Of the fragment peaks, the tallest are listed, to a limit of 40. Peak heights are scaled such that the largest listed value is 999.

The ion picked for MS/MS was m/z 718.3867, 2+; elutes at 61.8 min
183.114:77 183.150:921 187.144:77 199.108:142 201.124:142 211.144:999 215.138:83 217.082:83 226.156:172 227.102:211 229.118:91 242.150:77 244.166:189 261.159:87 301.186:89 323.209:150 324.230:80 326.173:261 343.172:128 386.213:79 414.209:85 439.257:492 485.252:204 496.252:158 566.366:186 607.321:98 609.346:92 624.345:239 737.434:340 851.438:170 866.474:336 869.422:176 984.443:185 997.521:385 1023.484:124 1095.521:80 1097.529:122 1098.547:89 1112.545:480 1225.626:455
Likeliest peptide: [+26.0157]-LALDMEISAYRK (fairly confident, 85%)
Precursor mass error: +3.3 ppm | Intensity explained: 60% | Cleavages seen: 6 of 11 | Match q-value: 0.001 | Protein match: Lamin-B1 (LMNB1, P20700) | Residues: 368-379 | Residues the ladder does not order: L1-A2, S8-K12
Fragment matches:
int. IS-H2O: 183.114
a(2): 183.150
int. IS: 201.124
b(2): 211.144
int. LD: 229.118
b(3): 324.230
b(4): 439.257
y(5)-NH3: 607.321
y(5): 624.345
y(6): 737.434
y(7): 866.474
y(8): 997.521
y(9)-NH3: 1095.521
y(9): 1112.545
y(10): 1225.626

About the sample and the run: The proteins had been digested by trypsin. Instrument and fragmentation method: Q Exactive, HCD.